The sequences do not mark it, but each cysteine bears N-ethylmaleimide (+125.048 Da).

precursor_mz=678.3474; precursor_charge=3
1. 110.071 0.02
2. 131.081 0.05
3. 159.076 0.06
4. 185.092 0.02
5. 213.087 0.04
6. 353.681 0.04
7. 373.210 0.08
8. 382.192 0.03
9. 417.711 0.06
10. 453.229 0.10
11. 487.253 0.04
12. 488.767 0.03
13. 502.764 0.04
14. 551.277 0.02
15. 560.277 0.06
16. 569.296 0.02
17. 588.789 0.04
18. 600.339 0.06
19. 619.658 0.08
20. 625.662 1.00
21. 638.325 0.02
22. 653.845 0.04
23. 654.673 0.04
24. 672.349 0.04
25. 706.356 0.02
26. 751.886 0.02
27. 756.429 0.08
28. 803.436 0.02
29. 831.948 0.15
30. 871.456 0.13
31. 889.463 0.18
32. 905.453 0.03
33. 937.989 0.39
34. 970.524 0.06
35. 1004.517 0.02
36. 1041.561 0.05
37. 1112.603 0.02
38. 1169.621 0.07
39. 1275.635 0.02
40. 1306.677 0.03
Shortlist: {"ASPDGSVLHGAAVDGVINPEK": 0.99}
PTMs: none; Elemental formula: C87H141N25O31; Explained intensity: 81%; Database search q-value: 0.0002; Order not fixed by the main ion series: S6-L8, G15-V16, P19-K21
Annotated peaks: {"imm(H)": 110.071, "a(2)": 131.081, "b(2)": 159.076, "SP internal": 185.092, "PD internal": 213.087, "y(3)": 373.210, "y(4)": 487.253, "PDGSVL internal": 569.296, "y(5)": 600.339, "y(19)(3+)": 625.662, "y(13)(2+)": 653.845, "y(20)(3+)": 654.673, "p-H2O(3+)": 672.349, "y(7)": 756.429, "y(16)(2+)": 803.436, "y(17)(2+)": 831.948, "y(8)": 871.456, "y(18)(2+)": 889.463, "y(19)(2+)": 937.989, "y(9)": 970.524, "y(10)": 1041.561, "y(11)": 1112.603, "y(12)": 1169.621, "y(13)": 1306.677}

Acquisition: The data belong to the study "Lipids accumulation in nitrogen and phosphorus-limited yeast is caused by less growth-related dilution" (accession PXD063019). Species in the dataset: Yarrowia lipolytica and Rhodotorula toruloides. Conditions of this sample: strain: IFO0880; material: cells; method: label-free data-dependent acquisition, Orbitrap Fusion Lumos. The sample was digested using trypsin. Which fragmentation method? HCD.